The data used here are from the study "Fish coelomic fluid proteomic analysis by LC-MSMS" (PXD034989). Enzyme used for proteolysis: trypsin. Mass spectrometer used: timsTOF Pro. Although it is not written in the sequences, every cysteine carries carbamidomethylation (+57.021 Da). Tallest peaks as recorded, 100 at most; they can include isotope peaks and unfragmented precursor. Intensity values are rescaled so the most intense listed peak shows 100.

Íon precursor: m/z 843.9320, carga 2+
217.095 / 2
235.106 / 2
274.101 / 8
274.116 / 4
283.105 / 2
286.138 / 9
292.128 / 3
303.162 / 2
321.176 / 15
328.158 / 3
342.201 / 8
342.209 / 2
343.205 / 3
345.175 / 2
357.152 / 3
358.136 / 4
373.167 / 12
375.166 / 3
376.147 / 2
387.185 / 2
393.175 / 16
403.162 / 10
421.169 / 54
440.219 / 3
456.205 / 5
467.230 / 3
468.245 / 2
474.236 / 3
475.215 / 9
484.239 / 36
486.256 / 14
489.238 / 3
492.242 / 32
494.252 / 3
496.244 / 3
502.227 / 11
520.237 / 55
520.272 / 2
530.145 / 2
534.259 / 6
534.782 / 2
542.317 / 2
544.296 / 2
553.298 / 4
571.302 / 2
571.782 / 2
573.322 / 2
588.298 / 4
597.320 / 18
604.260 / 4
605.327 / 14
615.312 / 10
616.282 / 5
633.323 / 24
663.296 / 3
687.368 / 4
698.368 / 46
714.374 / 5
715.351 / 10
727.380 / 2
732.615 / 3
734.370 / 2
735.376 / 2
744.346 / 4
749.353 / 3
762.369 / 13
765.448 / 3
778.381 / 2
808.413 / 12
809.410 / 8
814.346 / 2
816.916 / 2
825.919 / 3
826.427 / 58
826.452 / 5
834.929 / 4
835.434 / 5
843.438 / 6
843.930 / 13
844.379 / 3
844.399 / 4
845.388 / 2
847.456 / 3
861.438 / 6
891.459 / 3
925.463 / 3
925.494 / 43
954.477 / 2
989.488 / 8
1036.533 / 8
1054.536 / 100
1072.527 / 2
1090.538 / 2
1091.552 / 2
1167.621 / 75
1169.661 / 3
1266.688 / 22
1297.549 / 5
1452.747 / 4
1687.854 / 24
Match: FSGEVIEVQTLYSSK (99%)
Modifications: none
Precursor mass error: -1.0 ppm
Explained intensity: 78%
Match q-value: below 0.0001
Protein match: Plasma protease C1 inhibitor (LOC113107147, A0A6P6PWP8)
Observed mass: 1685.849 Da
Order not shown by the fragments: F1-S2, S13-K15
Ion assignments:
b2-H2O+	217.095
b2+	235.106
int(SGE)	274.101
b3-H2O+	274.116
int(GEV)	286.138
b3+	292.128
y3-H2O+	303.162
y3+	321.176
int(EVI)	342.201
int(EVI) iso1	343.205
int(SGEV)	373.167
a4+	393.175
b4-H2O+	403.162
b4+	421.169
y4+	484.239
a5+	492.242
b5-H2O+	502.227
b5+	520.237
y5+	597.320
a6+	605.327
b6-H2O+	615.312
b6+	633.323
y6+	698.368
a7+	734.370
b7-H2O+	744.346
b7+	762.369
y7-H2O+	808.413
y7-H2O+ iso1	809.410
y7+	826.427
precursor-H2O++	834.929
precursor-H2O++ iso1	835.434
precursor++	843.930
b8+	861.438
y8+	925.494
b9+	989.488
y9-H2O+	1036.533
y9+	1054.536
b10-H2O+	1072.527
b10+	1090.538
y10+	1167.621
y11+	1266.688
y13+	1452.747